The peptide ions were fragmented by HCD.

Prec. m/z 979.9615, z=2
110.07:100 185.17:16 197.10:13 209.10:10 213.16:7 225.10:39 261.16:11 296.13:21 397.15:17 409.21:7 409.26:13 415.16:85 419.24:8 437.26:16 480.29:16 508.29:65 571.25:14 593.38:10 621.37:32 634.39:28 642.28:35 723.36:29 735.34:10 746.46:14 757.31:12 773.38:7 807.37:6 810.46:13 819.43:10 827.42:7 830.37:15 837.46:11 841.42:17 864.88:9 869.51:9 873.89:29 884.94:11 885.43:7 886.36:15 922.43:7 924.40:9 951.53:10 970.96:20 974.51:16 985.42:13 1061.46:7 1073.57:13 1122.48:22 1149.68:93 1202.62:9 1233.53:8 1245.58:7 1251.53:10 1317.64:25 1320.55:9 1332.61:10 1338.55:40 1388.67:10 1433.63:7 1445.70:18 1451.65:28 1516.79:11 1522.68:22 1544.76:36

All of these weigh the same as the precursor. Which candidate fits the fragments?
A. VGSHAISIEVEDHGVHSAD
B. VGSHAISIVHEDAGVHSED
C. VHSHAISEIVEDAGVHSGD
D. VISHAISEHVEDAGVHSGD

Choice D (VISHAISEHVEDAGVHSGD).

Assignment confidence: 0.99
Ion assignments:
110.07  Imm-H
415.16  y(4)+
508.29  b(5)+
1338.55  y(13)+
225.10  internal-SH
1544.76  b(15)+
642.28  y(7)+
621.37  b(6)+
873.89  y(17)++
723.36  b(14)++
1451.65  y(14)+
1317.64  b(12)+
1522.68  y(15)+
1122.48  y(11)+
296.13  internal-SHA
970.96  prec-H2O++
1445.70  b(14)+
841.42  b(16)++
397.15  y(4)-H2O+
185.17  a(2)+
480.29  a(5)+
974.51  b(9)+
886.36  y(9)+
830.37  y(16)++
571.25  y(6)+
197.10  internal-SH-CO
985.42  y(10)+
1073.57  b(10)+
757.31  y(8)+
884.94  b(17)++
209.10  internal-HA
819.43  b(8)-H2O+
593.38  a(6)+
1251.53  y(12)+
1320.55  y(13)-H2O+
1202.62  b(11)+
864.88  y(17)-H2O++
419.24  b(4)-H2O+
213.16  b(2)+
1433.63  y(14)-H2O+